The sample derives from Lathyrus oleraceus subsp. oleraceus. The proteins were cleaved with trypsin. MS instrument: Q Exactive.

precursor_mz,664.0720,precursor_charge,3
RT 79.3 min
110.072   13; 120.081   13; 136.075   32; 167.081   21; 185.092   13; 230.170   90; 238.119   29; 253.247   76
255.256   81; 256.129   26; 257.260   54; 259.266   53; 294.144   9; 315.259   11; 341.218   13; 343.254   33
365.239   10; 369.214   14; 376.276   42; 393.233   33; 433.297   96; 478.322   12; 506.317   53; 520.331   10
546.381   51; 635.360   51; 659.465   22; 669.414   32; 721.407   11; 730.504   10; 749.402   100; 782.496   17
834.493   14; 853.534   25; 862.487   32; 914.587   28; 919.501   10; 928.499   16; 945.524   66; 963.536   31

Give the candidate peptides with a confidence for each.
[TMT6plex]-YIENITIPSALIGK[TMT6plex], very strong, 99%

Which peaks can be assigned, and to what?
136.075 Imm-Y, 167.081 int. PS-18, 185.092 int. PS, 230.170 intact tag, 238.119 int. PSA-18, 256.129 int. PSA, 365.239 a1, 369.214 int. IPSA, 376.276 y1, 393.233 b1, 433.297 y2, 478.322 a2, 506.317 b2, 546.381 y3, 635.360 b3, 659.465 y4, 721.407 a4, 730.504 y5, 749.402 b4, 834.493 a5, 862.487 b5, 914.587 y7, 945.524 b6-18, 963.536 b6

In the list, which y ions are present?
y1, y2, y3, y4, y5 and y7.